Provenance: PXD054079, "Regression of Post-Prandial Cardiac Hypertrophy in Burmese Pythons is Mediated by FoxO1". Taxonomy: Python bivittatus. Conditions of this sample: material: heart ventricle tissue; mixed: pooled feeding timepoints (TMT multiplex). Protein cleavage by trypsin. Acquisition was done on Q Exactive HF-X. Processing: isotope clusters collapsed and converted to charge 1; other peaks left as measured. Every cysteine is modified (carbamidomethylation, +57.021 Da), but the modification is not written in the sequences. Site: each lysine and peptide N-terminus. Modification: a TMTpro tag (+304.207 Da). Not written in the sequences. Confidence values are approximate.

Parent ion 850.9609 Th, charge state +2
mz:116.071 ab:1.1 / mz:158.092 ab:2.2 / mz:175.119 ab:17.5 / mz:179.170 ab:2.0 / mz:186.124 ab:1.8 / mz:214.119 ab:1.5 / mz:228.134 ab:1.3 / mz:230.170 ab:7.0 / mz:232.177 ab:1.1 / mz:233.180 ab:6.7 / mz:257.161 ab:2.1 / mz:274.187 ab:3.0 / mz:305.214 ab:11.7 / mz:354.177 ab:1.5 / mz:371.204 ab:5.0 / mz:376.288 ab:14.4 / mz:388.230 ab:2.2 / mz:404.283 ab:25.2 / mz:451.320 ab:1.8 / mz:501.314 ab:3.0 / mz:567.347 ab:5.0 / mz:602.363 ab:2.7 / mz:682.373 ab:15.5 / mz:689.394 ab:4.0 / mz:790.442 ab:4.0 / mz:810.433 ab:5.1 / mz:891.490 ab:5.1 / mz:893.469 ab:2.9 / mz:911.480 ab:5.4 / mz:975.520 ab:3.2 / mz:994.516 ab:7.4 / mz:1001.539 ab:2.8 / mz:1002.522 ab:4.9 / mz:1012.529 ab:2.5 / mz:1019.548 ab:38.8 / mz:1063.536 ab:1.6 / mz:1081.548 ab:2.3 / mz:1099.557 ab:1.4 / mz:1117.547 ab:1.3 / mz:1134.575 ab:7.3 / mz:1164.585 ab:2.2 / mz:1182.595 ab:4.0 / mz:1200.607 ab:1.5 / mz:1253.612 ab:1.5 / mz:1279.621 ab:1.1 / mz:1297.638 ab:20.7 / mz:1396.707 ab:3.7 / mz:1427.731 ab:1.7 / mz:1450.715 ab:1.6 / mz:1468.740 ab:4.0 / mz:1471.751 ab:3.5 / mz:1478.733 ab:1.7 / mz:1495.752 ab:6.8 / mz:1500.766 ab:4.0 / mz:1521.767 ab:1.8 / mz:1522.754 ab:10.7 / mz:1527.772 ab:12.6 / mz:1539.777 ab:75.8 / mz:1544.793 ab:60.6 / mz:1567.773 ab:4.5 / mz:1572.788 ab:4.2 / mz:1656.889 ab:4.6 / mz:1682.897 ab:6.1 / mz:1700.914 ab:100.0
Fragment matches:
175.119  y1+ +R
274.187  y2+ +V
388.230  y3+ +N
501.314  y4+ +L
602.363  y5+ +T
689.394  y6+ +S
790.442  y7+ +T
891.490  y8+ +T
1019.548  y9+ +Q
1134.575  y10+ +D
1297.638  y11+ +Y
404.283  b1+ +V
567.347  b2+ +Y
682.373  b3+ +D
810.433  b4+ +Q
911.480  b5+ +T
1012.529  b6+ +T
1099.557  b7+ +S
1200.607  b8+ +T
1427.731  b10+ +LN
158.092  y1-NH3+
257.161  y2-NH3+
371.204  y3-NH3+
1001.539  y9-H2O+
1002.522  y9-NH3+
1117.547  y10-NH3+
1279.621  y11-H2O+
893.469  b5-H2O+
994.516  b6-H2O+
1081.548  b7-H2O+
1182.595  b8-H2O+
376.288  a1+
1700.914  precursor+
305.214  tag ion
Plausible peptides: {"VYDQTTSTLNVR": 0.99}
Mods: only the fixed ones | Intensity explained: 58% | Bond coverage: 11 of 11 | Taxon: Python bivittatus | Neutral mass: 1699.907 Da | Residues the ladder does not order: none